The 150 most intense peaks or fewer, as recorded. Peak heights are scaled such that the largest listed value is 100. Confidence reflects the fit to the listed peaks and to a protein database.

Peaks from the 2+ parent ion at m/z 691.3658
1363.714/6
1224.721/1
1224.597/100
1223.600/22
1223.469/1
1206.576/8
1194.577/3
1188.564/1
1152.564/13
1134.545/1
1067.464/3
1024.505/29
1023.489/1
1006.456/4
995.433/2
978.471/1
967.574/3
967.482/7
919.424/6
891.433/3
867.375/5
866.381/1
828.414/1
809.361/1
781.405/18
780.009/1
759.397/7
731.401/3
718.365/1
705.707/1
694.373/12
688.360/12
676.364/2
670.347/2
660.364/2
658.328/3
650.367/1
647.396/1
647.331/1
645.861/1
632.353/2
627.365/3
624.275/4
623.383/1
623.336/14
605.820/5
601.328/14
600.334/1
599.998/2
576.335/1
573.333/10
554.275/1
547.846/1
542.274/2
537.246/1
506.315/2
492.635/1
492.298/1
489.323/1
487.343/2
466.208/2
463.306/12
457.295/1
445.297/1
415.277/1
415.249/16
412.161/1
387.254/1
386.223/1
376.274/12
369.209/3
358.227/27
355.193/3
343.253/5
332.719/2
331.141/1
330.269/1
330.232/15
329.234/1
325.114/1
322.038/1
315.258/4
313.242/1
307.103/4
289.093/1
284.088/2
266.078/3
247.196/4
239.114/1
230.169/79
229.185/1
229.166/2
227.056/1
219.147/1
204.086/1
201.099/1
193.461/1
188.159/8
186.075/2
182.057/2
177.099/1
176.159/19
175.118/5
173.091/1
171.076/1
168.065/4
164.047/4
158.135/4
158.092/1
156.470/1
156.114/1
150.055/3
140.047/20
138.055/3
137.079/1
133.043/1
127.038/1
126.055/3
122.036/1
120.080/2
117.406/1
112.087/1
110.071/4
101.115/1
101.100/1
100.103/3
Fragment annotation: immonium C(cam) (133.043); intact tag (230.169); a1+ (330.232); int GWS (331.141); b1+ (358.227); y1+ (376.274); a2+ (387.254); b2+ (415.249); y2-H2O+ (445.297); y2+ (463.306); a3+ (573.333); b3+ (601.328); y3+ (623.336); a4+ (660.364); b4-H2O+ (670.347); y4-H2O+ (676.364); b4+ (688.360); y4+ (694.373); a5+ (731.401); b5+ (759.397); y5+ (781.405); a6+ (891.433); b6+ (919.424); y6+ (967.482); b7+ (1006.456); y7+ (1024.505)
Best match: (+229.16)-QGWSAC(+57.02)SK(+229.16) (99%)
Molecular formula: C54[13C]8H98N14[15N]2O17S; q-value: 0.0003; Organism: Nematostella vectensis; Observed mass: 1380.717 Da

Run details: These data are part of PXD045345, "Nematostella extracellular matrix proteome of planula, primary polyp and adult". Source species: Nematostella vectensis. Experimental condition: material: decellularized mesoglea (extracellular matrix). Protein cleavage by trypsin. Instrument used: Q Exactive.